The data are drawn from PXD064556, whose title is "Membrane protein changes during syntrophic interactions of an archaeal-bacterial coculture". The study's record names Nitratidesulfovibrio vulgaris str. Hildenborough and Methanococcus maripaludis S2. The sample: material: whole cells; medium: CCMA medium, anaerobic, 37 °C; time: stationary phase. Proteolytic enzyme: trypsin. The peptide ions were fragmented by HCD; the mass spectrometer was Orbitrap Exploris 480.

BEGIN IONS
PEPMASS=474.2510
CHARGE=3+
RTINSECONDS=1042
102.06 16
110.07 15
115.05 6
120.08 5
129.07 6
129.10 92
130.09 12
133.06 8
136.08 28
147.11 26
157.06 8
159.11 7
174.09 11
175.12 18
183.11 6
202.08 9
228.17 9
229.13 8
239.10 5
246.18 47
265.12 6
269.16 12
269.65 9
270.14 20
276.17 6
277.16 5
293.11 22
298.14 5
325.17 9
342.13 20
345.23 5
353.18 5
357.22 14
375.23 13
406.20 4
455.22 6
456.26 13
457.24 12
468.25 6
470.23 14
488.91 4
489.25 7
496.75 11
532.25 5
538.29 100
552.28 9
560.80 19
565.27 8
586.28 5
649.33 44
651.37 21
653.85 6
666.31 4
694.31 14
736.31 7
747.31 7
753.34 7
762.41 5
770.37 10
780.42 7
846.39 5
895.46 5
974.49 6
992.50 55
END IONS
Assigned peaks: 538.29 is y4+ | 129.10 is y1-H2O+ | 992.50 is y8+ | 246.18 is y2+ | 136.08 is immonium Y | 147.11 is y1+ | 293.11 is internal YE | 651.37 is y5+ | 342.13 is internal PDE | 560.80 is y9++ | 102.06 is immonium E | 357.22 is y3-H2O+ | 470.23 is internal KPDE | 375.23 is y3+ | 130.09 is y1-NH3+ | 496.75 is y8++ | 174.09 is a2+ | 770.37 is b7+ | 552.28 is y9-NH3++ | 228.17 is y2-H2O+ | 202.08 is b2+ | 269.65 is y4++ | 753.34 is b7-NH3+ | 780.42 is y6+ | 974.49 is y8-H2O+ | 653.85 is y11++ | 455.22 is internal PDEI | 265.12 is internal YE-CO | 762.41 is y6-H2O+ | 277.16 is internal IY | 406.20 is internal EIY
Hits:
1. NSVKPDEIYEVK, probability 99%
Modifications: none
Precursor mass error: +4.6 ppm
Intensity explained: 67%
Source protein: Desulfoferrodoxin, ferrous iron-binding site (rbo, Q6LY36)
Organism: Methanococcus maripaludis
Observed mass: 1419.731 Da